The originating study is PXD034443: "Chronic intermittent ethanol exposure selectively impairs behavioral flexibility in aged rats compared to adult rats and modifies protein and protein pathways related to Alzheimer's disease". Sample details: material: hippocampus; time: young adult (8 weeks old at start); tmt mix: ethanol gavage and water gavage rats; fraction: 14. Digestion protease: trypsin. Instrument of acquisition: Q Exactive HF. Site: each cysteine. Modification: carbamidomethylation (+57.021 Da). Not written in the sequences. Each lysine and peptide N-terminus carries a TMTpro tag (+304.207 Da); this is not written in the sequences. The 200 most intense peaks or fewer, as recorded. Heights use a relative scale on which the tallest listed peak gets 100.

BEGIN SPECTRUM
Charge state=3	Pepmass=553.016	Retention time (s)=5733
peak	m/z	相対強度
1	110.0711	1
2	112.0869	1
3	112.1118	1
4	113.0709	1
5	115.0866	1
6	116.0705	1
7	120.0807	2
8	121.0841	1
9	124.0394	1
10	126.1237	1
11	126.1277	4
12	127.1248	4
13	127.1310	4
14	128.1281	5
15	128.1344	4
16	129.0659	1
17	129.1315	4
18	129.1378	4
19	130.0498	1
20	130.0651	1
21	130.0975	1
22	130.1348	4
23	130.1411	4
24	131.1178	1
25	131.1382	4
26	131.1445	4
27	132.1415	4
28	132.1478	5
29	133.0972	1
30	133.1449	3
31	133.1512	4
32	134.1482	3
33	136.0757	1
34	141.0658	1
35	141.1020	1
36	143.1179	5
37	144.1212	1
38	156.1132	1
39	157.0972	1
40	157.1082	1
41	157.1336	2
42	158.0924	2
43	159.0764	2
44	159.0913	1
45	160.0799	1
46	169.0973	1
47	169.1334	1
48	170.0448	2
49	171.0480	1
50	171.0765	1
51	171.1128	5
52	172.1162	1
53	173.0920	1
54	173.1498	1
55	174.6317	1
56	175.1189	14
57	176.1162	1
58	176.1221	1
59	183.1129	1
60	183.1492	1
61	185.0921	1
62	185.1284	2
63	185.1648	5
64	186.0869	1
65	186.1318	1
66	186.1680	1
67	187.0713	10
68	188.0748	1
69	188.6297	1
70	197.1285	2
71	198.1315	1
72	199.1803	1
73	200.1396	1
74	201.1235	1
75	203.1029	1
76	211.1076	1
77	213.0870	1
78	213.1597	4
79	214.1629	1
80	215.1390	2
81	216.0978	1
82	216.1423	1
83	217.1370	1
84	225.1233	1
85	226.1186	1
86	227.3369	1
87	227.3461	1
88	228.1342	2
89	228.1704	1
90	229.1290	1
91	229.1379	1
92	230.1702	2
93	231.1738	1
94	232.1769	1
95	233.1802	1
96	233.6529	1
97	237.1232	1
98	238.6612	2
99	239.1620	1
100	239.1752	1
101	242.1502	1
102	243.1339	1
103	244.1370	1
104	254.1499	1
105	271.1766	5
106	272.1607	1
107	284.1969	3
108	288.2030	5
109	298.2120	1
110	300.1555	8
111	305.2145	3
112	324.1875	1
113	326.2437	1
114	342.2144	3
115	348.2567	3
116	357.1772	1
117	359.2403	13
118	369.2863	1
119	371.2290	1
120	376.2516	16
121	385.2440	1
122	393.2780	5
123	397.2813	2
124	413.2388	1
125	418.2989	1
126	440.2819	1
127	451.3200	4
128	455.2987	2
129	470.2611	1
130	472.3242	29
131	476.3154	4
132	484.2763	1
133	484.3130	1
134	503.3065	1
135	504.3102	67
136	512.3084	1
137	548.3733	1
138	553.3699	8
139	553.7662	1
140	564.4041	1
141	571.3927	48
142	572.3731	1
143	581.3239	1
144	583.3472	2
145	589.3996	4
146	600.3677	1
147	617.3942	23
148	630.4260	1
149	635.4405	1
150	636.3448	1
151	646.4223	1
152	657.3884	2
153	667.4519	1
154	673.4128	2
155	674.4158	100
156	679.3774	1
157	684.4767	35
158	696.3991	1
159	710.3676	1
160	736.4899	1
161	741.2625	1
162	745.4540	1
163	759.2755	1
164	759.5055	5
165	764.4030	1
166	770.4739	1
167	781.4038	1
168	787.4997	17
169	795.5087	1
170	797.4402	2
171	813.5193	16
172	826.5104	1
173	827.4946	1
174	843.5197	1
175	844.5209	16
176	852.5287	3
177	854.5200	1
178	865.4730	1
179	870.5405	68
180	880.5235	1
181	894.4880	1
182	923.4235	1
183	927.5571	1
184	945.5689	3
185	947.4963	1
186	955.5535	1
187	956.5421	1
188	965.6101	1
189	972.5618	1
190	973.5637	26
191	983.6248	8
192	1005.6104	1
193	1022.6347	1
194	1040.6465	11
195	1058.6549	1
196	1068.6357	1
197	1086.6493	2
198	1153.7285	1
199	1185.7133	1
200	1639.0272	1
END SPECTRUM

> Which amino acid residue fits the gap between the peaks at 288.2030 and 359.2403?
Between the peaks lies a gap of 71.0373, matching alanine (A), for which the residue mass is 71.0371.

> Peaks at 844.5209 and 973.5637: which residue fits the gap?
The gap is 129.0428, which matches glutamate (E), residue mass 129.0426.

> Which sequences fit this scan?
  AQLGLGEIVLAIR, probability 0.99

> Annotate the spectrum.
| m/z | ion |
|---|---|
| 112.09 | imm R-NH3 |
| 126.12 | reporter ion |
| 126.13 | reporter ion |
| 127.12 | reporter ion |
| 127.13 | reporter ion |
| 128.13 | reporter ion |
| 128.13 | reporter ion |
| 129.13 | reporter ion |
| 129.14 | reporter ion |
| 130.13 | reporter ion |
| 130.14 | reporter ion |
| 131.14 | reporter ion |
| 131.14 | reporter ion |
| 132.14 | reporter ion |
| 132.15 | reporter ion |
| 133.14 | reporter ion |
| 133.15 | reporter ion |
| 134.15 | reporter ion |
| 143.12 | int. LG-CO |
| 144.12 | int. LG-CO iso1 |
| 157.11 | y1-H2O |
| 157.13 | int. LA-CO |
| 158.09 | y1-NH3 |
| 159.08 | int. GE-CO |
| 160.08 | int. GE-CO iso1 |
| 171.11 | int. LG |
| 172.12 | int. LG iso1 |
| 175.12 | y1 |
| 176.12 | y1 iso1 |
| 185.13 | int. LA |
| 185.16 | int. IV-CO |
| 186.13 | int. LA iso1 |
| 186.17 | int. IV-CO iso1 |
| 187.07 | int. GE |
| 188.07 | int. GE iso1 |
| 213.16 | int. IV |
| 214.16 | int. IV iso1 |
| 215.14 | int. EI-CO |
| 216.14 | int. EI-CO iso1 |
| 225.12 | int. EI-H2O |
| 228.13 | int. GLG |
| 229.14 | int. GLG iso1 |
| 242.15 | int. QL |
| 243.13 | int. EI |
| 244.14 | int. EI iso1 |
| 271.18 | y2-NH3 |
| 284.20 | int. LGL |
| 288.20 | y2 |
| 298.21 | int. LAI |
| 300.16 | int. LGE |
| 305.21 | whole tag |
| 326.24 | int. IVL |
| 342.21 | y3-NH3 |
| 348.26 | a1 |
| 357.18 | int. GLGE |
| 359.24 | y3 |
| 376.25 | b1 |
| 397.28 | int. IVLA |
| 413.24 | int. LGEI |
| 455.30 | y4-NH3 |
| 472.32 | y4 |
| 476.32 | a2 |
| 504.31 | b2 |
| 512.31 | y10-NH3 2+ |
| 571.39 | y5 |
| 589.40 | a3 |
| 600.37 | b3-NH3 |
| 617.39 | b3 |
| 646.42 | a4 |
| 657.39 | b4-NH3 |
| 667.45 | y6-NH3 |
| 674.42 | b4 |
| 684.48 | y6 |
| 759.51 | a5 |
| 770.47 | b5-NH3 |
| 787.50 | b5 |
| 795.51 | y7-H2O |
| 813.52 | y7 |
| 826.51 | b6-H2O |
| 827.49 | b6-NH3 |
| 844.52 | b6 |
| 852.53 | y8-H2O |
| 870.54 | y8 |
| 945.57 | a7 |
| 955.55 | b7-H2O |
| 956.54 | b7-NH3 |
| 965.61 | y9-H2O |
| 973.56 | b7 |
| 983.62 | y9 |
| 1022.63 | y10-H2O |
| 1040.65 | y10 |
| 1058.65 | a8 |
| 1068.64 | b8-H2O |
| 1086.65 | b8 |
| 1153.73 | y11 |
| 1185.71 | b9 |

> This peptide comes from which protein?
Tetratricopeptide repeat domain 33 (Ttc33, A0ABK0LRU6), residues 234 to 246; it is shared, with other genes numbering 1.

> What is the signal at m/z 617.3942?
m/z 617.3942 = b3; the first 3 residues (AQL), charge 1+.